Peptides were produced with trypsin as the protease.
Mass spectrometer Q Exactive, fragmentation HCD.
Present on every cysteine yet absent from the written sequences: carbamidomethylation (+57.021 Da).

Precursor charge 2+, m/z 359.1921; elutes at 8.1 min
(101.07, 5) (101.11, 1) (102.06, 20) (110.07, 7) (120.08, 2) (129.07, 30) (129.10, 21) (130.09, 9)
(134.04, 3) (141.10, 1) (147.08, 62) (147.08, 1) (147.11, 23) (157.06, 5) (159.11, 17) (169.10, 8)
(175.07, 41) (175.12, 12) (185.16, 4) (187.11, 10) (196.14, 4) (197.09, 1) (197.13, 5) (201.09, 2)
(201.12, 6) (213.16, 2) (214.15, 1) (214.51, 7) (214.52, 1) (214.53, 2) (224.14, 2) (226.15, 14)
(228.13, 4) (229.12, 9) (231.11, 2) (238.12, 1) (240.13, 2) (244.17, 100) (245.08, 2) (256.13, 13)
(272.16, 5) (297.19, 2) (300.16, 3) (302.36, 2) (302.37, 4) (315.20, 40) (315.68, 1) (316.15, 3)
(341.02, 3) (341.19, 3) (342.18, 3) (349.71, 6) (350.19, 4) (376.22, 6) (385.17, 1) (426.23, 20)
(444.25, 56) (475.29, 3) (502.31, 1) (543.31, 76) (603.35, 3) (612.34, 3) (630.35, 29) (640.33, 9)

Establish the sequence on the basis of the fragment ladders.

Taking the precursor at m/z 359.1921 with its charge of 2+, we get a neutral mass of 716.370 Da.

From a start of water plus a proton (19.018), the y ions read from the C-terminal end:
y1 147.11: +128.09 = K
y2 244.17: +97.06 = P
y3 315.20: +71.03 = A
y4 444.25: +129.05 = E
y5 543.31: +99.06 = V
y6 630.35: +87.04 = S
Spacing between the final y ion and MH+: 87.03 = S

The peptide assignment is SSVEAPK, for which the calculated mass is 716.370 Da.

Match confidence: 0.99
Peak labels: 147.11 = y1; 244.17 = y2; 315.20 = y3; 444.25 = y4; 543.31 = y5; 272.16 = y5(2+); 630.35 = y6; 315.68 = y6(2+); 175.07 = b2; 129.10 = y1-H2O; 130.09 = y1-NH3; 226.15 = y2-H2O; 297.19 = y3-H2O; 426.23 = y4-H2O; 612.34 = y6-H2O; 157.06 = b2-H2O; 256.13 = b3-H2O; 385.17 = b4-H2O; 147.08 = a2; 350.19 = precursor-H2O(2+); 141.10 = int AP-CO; 159.11 = int SV-CO; 169.10 = int AP; 187.11 = int SV; 201.09 = int EA; 201.12 = int VE-CO; 229.12 = int VE; 300.16 = int VEA; 316.15 = int SVE; 101.11 = Imm-K; 102.06 = Imm-E